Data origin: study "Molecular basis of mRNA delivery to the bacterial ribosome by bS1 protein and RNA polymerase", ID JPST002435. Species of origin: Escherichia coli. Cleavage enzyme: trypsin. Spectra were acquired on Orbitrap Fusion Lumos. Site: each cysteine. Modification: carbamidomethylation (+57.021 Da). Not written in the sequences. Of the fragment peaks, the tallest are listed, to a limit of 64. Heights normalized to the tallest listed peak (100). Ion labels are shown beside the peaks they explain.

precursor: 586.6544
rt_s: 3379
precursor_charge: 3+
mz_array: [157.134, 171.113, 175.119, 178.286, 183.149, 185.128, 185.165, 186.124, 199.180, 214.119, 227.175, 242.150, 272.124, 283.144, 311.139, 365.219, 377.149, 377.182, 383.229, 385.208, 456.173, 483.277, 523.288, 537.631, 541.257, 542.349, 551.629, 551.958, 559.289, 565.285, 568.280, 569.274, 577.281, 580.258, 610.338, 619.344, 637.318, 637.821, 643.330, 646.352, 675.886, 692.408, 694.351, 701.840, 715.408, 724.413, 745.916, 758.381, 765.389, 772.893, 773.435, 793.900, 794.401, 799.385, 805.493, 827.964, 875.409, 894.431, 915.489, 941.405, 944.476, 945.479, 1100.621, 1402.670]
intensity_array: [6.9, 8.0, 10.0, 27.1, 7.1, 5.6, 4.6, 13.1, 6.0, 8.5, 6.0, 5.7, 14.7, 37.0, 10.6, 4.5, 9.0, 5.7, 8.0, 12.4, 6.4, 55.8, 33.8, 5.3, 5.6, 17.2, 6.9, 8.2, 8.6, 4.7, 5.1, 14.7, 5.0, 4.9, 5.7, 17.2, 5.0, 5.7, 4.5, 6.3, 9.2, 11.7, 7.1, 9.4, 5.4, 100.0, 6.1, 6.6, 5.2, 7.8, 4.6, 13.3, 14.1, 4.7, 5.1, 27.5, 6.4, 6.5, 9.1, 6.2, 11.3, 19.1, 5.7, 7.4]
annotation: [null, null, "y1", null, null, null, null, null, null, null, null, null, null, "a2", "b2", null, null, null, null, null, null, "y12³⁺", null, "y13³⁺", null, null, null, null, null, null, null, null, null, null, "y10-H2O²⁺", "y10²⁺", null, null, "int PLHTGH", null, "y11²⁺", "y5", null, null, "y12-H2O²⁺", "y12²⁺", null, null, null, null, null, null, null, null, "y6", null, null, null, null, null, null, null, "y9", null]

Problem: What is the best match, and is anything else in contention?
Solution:
- FYPLHTGHIYLIQR (99%)